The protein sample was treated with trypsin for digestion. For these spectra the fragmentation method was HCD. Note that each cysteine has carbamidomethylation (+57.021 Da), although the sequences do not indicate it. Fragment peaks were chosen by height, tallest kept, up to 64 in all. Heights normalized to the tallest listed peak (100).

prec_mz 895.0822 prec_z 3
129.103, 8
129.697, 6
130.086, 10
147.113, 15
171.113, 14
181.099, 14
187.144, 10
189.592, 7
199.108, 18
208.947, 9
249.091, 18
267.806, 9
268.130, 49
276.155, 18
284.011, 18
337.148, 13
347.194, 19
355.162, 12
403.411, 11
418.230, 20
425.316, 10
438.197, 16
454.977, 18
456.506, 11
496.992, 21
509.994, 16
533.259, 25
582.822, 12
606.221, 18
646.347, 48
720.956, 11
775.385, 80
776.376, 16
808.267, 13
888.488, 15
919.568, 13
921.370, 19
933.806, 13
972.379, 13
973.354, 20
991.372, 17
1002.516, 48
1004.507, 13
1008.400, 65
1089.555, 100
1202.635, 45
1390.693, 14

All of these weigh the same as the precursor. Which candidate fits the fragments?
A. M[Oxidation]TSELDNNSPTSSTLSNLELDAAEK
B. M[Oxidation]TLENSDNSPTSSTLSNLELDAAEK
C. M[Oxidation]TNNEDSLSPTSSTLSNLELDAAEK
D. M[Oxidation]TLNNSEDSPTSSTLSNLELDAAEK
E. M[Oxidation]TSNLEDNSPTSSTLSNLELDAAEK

C
Matches (b and y ions) = 14 for A, 14 for B, 16 for C, 14 for D and 14 for E.

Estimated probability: 99%
Identified fragments: 147.113 y1, 276.155 y2, 347.194 y3, 418.230 y4, 533.259 y5, 646.347 y6, 775.385 y7, 1002.516 y9, 1089.555 y10, 1202.635 y11, 1390.693 y13, 249.091 b2, 606.221 b5, 808.267 b7, 921.370 b8, 1008.400 b9, 129.103 y1-H2O, 130.086 y1-NH3, 991.372 b9-NH3, 171.113 internal PT-CO, 181.099 internal PT-H2O, 199.108 internal PT